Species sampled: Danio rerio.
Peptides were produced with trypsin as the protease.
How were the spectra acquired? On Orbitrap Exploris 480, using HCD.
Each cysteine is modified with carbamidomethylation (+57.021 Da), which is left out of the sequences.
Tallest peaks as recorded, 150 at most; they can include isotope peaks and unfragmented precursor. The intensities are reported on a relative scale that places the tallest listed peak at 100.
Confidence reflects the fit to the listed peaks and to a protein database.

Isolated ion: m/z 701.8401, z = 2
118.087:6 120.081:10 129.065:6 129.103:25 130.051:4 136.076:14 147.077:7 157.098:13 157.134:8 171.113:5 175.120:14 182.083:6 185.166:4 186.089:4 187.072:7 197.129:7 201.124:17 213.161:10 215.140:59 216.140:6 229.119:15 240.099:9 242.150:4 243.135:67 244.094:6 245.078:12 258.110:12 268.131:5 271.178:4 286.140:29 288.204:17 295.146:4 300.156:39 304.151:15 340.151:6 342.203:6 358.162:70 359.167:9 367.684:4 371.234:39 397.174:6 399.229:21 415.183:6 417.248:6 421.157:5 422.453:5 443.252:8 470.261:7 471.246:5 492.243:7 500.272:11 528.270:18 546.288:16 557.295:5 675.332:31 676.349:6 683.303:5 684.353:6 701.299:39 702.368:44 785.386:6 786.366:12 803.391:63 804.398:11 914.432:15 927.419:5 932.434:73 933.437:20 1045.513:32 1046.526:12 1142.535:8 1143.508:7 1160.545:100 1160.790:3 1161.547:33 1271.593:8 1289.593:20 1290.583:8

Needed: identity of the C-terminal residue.
The residue is arginine (R).

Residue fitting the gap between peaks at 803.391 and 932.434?
Observed 129.043, residue mass 129.043, matched to glutamate (E).

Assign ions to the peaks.
y1 175.120, int DL-CO 201.124, a2 215.140, a2 iso1 216.140, int DL 229.119, int EQ-H2O 240.099, b2 243.135, int ED 245.078, int EQ 258.110, y2-NH3 271.178, y2 288.204, b3-H2O 340.151, b3 358.162, b3 iso1 359.167, y3 417.248, a4 443.252, b4 471.246, y4 546.288, y5 675.332, y6-H2O 785.386, y6-NH3 786.366, y6 803.391, y6 iso1 804.398, y7-H2O 914.432, y7 932.434, y7 iso1 933.437, y8 1045.513, y9-H2O 1142.535, y9 1160.545, y9 iso1 1161.547, y10 1289.593

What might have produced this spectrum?
#1 LEDLEQEEELR | 99%

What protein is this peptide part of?
Nucleolar GTP-binding protein 1 (gtpbp4, Q7ZVR0), residues 450 to 460.